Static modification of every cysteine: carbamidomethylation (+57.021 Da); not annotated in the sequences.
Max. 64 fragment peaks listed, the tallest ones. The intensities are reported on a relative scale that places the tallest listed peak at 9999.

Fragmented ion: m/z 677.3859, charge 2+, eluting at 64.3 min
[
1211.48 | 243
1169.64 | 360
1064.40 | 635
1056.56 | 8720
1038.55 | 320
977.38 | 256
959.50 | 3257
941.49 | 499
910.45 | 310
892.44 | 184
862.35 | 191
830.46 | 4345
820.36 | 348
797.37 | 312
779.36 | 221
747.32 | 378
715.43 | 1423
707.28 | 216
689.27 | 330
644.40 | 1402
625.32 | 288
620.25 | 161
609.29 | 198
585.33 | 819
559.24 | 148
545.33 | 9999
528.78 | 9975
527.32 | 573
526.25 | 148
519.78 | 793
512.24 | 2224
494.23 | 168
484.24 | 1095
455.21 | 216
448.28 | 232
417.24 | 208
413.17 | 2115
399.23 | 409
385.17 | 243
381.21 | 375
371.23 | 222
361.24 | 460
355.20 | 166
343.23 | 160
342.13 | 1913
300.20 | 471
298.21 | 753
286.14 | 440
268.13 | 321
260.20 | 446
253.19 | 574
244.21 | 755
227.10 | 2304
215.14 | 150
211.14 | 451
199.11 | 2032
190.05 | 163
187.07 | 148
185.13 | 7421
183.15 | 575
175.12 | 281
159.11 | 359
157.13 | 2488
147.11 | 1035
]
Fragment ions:
y1 147.11
y2 260.20
y3 361.24
y4 448.28
y5 545.33
y6 644.40
y7 715.43
y8 830.46
y9 959.50
y10 1056.56
y10^2 528.78
y11 1169.64
y11^2 585.33
b2 185.13
b3 298.21
y3-H2O 343.23
y5-H2O 527.32
y9-H2O 941.49
y10-H2O 1038.55
y10-H2O^2 519.78
a2 157.13
LP-CO internal 183.15
DA internal 187.07
PE-CO internal 199.11
LP internal 211.14
TL internal 215.14
PE internal 227.10
DAV internal 286.14
PED internal 342.13
AVPS internal 355.20
PSTL internal 399.23
PEDA internal 413.17
LPED internal 455.21
PEDAV internal 512.24
PEDAVP internal 609.29
Proposed sequence: LALPEDAVPSTLK
How sure: firm
Mods: none; Calculated mass: 1352.7551 Da; Intensity explained: 88%; Bond coverage: 11 of 12; Observed mass: 1352.757 Da; Residues the ladder does not order: L1-A2

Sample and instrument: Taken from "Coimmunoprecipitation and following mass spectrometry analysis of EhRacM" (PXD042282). Taxon: Entamoeba histolytica HM-1:IMSS. The sample: strain: HM-1:IMSS; material: trophozoites; genotype: empty vector (pEhEx-HA mock); treatment: DSP crosslinking; medium: BIS medium; extract: anti-HA co-immunoprecipitation eluate. Protein digestion was performed with trypsin. The experiment used Orbitrap Fusion Lumos as its mass spectrometer.